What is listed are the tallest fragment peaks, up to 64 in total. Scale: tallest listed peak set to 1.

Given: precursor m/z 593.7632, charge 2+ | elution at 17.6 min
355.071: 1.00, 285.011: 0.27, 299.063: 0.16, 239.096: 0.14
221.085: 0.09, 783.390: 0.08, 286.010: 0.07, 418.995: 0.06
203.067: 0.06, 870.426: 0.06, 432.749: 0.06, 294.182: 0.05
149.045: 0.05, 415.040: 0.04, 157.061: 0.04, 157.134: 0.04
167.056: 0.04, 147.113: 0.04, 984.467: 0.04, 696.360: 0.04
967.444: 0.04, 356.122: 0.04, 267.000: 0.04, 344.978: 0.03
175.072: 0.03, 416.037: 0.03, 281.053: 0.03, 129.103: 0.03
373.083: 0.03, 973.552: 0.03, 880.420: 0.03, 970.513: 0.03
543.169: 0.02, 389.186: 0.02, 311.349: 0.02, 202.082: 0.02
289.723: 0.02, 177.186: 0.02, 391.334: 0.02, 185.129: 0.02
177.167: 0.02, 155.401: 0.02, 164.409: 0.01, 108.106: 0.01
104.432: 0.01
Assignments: y1 +K 147.11, y2 +F 294.18, y6 696.36, y7 +S 783.39, y8 +S 870.43, y9 +N 984.47, b2 +SD 203.07, y1-H2O 129.10, y9-NH3 967.44, a2 175.07
Assignment: SDNSSDSSLFK
P(correct): 90%
PTMs: none; Formula: C48H75N13O22; Share of listed intensity explained: 15%; Backbone bonds with an ion: 6 of 10; Source protein: TATA box-binding protein-associated factor RNA polymerase I subunit D (TAF1D, Q9H5J8); Position in protein: 23-33; Protein's organism: Homo sapiens; Observed mass: 1185.512 Da; Order not shown by the fragments: S1-D2, D6-L9

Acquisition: The sample is from Homo sapiens. Sample details: strain: HepG2; material: cell lysate; extract: biotinylated RNA probe streptavidin pull-down; fraction: gel band 06. The enzyme used for digestion was trypsin. Source instrument: Orbitrap Fusion Lumos.